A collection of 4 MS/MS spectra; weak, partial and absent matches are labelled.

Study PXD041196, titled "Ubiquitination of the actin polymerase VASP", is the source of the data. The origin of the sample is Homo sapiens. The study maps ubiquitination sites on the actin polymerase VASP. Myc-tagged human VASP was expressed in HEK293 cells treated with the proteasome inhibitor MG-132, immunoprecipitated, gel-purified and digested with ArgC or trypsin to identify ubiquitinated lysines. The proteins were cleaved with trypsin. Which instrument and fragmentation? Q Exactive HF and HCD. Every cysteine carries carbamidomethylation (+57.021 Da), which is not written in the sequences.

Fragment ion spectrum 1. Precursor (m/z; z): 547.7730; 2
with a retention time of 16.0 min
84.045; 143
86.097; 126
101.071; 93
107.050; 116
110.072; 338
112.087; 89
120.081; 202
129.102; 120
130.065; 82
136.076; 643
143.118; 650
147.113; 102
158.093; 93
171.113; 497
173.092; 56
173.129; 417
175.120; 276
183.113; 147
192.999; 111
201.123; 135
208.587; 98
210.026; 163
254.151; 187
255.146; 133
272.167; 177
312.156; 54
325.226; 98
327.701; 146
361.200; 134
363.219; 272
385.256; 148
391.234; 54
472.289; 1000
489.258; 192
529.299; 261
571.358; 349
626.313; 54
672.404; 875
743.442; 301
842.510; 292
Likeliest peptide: not identified

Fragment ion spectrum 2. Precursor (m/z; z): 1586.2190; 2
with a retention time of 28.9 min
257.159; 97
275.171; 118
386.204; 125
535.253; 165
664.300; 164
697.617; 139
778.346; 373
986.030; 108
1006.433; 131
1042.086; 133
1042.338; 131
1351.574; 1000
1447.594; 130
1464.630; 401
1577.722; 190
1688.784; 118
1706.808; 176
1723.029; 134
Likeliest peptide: unidentified

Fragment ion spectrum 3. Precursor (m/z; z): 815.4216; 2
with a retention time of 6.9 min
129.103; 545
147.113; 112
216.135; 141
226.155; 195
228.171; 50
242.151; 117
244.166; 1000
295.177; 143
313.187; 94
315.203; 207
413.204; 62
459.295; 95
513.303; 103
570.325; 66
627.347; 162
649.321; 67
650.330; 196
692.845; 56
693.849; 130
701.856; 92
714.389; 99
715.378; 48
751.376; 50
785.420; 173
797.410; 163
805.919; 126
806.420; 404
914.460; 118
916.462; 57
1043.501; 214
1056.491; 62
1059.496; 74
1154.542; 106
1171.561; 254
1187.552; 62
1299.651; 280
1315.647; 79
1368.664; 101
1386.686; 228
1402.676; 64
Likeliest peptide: [-17.0265]-QFK[+114.0429]NKQQGDKSPK (prob. 35%); [-17.0265]-QFKNK[+114.0429]QQGDKSPK (prob. 15%); none of these (prob. 50%)
The doubt is over which residue is modified.
Peak assignments for the leading candidate: y1-H2O = 129.103; y1 = 147.113; internal KS = 216.135; y2-H2O = 226.155; y2 = 244.166; y3-H2O = 313.187; y4 = 459.295; b10 2+ = 650.330; b11 2+ = 693.849; precursor-H2O 2+ = 806.420; b9-NH3 = 1154.542; b9 = 1171.561; b10 = 1299.651; b11-H2O = 1368.664; b11 = 1386.686

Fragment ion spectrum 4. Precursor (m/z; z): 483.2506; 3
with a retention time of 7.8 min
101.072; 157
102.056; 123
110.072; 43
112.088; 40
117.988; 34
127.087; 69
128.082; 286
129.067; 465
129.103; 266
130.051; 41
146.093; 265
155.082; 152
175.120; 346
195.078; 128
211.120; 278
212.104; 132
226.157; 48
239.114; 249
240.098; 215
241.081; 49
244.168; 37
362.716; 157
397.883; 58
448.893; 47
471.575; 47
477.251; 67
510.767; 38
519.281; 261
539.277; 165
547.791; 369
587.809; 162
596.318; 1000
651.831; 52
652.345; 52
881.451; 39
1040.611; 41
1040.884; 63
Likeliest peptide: no reliable match